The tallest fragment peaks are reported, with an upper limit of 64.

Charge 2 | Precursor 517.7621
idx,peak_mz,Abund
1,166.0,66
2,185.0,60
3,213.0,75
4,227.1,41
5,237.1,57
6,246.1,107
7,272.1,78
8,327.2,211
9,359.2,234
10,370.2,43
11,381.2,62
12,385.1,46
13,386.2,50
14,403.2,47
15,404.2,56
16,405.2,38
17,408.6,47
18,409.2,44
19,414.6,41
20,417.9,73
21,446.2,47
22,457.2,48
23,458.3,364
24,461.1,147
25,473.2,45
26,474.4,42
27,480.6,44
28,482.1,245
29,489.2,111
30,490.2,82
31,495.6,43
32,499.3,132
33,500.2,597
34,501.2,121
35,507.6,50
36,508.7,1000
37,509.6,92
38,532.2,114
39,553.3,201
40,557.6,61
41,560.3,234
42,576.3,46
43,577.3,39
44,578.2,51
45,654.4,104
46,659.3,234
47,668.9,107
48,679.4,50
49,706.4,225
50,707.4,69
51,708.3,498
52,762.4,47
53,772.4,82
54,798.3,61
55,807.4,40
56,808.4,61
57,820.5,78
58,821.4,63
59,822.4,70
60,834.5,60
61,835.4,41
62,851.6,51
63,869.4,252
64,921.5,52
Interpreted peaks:
166.0,y1
237.1,y2
327.2,b3
381.2,y4
482.1,y5
508.7,prec-H2O++
553.3,b5
654.4,b6
708.3,y7
798.3,b8
822.4,y8
869.4,b9
Leading candidate: VLNPETGSAF
Chance of being right: 0.98
Error: +1.6 ppm
Explained intensity: 37%
Bonds covered: 6 of 9
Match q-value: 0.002
Organism: Thermaerobacillus caldiproteolyticus
Cleavage: one end was not made by the enzyme
Order not shown by the fragments: V1-L2, P4-E5, G7-S8

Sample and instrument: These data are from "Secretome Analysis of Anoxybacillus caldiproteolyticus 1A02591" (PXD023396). The sample comes from Thermaerobacillus caldiproteolyticus. Protease: trypsin. The measurements used LTQ Orbitrap Elite as the mass spectrometer and CID for fragmentation. The fragment scans are low resolution (about ±0.5 m/z).